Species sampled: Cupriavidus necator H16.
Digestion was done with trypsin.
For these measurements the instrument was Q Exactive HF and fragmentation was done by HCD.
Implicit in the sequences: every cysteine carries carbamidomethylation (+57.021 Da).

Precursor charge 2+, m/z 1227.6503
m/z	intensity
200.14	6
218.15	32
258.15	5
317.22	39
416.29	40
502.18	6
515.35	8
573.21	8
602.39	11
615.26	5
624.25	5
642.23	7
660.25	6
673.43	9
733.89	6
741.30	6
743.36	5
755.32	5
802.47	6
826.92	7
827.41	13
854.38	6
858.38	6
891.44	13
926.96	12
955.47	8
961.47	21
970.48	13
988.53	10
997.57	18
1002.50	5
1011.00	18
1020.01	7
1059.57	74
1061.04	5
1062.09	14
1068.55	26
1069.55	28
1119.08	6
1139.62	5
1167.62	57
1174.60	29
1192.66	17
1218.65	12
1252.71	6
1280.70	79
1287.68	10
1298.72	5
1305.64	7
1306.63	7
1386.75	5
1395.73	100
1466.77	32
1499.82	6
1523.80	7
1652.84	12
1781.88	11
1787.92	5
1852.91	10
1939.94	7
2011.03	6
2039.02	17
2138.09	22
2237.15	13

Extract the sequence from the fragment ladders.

Given a precursor m/z of 1227.6503 and a charge of 2+, the neutral mass equals 2453.286 Da.

y ions: C-terminus first, starting mass water plus a proton (19.018):
y2 218.15: +199.13 = tentatively A + K, order unknown
y3 317.22: +99.07 = V
y4 416.29: +99.07 = V
y5 515.35: +99.06 = V
y6 602.39: +87.04 = S
y7 673.43: +71.04 = A
y8 802.47: +129.04 = E
y(n) 988.53: +186.06 = tentatively W, or A + D, or E + G, order unknown
y(n) 1059.57: +71.04 = A
y(n) 1174.60: +115.03 = possibly D
y(n) 1287.68: +113.08 = L/I
y(n) 1386.75: +99.07 = V
Mass difference, last y ion to MH+: 1067.54 = a gap of unknown composition

Reading the b ions from the N-terminus, with a proton (1.007) as the start:
b(n) 827.41: +826.40 = a gap of unknown composition
b(n) 955.47: +128.06 = Q
b(n) 1068.55: +113.08 = L/I
b(n) 1167.62: +99.07 = V
b(n) 1280.70: +113.08 = L/I
b(n) 1395.73: +115.03 = possibly D
b(n) 1466.77: +71.04 = A
b(n) 1523.80: +57.03 = G
b(n) 1652.84: +129.04 = E
b(n) 1781.88: +129.04 = E
b(n) 1852.91: +71.03 = A
b(n) 1939.94: +87.03 = S
b(n) 2039.02: +99.08 = V
b(n) 2138.09: +99.07 = V
b(n) 2237.15: +99.06 = V
Subtracting water and the last b ion from MH+: 199.13 = tentatively A + K, order unknown

Partial sequence: [826.40]QLVL[115.03]AGEEASVVV[199.13]. Mass does not tell L from I, so L stands for either.

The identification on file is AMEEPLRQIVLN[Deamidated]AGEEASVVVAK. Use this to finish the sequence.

Gap 826.40 -> AMEEPLR (826.401)
Gap 115.03 -> N[Deamidated] (115.027)
Gap 199.13 -> AK (199.132)
The whole peptide comes to 2453.284 Da, against 2453.286 measured.

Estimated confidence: 0.99
Assignments:
- 200.14: y2-H2O
- 218.15: y2
- 258.15: int ASV
- 317.22: y3
- 416.29: y4
- 515.35: y5
- 602.39: y6
- 673.43: y7
- 733.89: b13^2+
- 802.47: y8
- 826.92: b15^2+
- 827.41: b7
- 891.44: b16^2+
- 926.96: b17^2+
- 955.47: b8
- 961.47: b18-H2O^2+
- 970.48: b18^2+
- 988.53: y10
- 997.57: y19^2+
- 1011.00: b19-H2O^2+
- 1020.01: b19^2+
- 1059.57: y11
- 1061.04: b20-NH3^2+
- 1062.09: y20^2+
- 1068.55: b9
- 1069.55: b20^2+
- 1119.08: b21^2+
- 1139.62: a10
- 1167.62: b10
- 1174.60: y12
- 1218.65: precursor-H2O^2+
- 1252.71: a11
- 1280.70: b11
- 1287.68: y13
- 1386.75: y14
- 1395.73: b12
- 1466.77: b13
- 1523.80: b14
- 1652.84: b15
- 1781.88: b16
- 1852.91: b17
- 1939.94: b18
- 2011.03: a19
- 2039.02: b19
- 2138.09: b20
- 2237.15: b21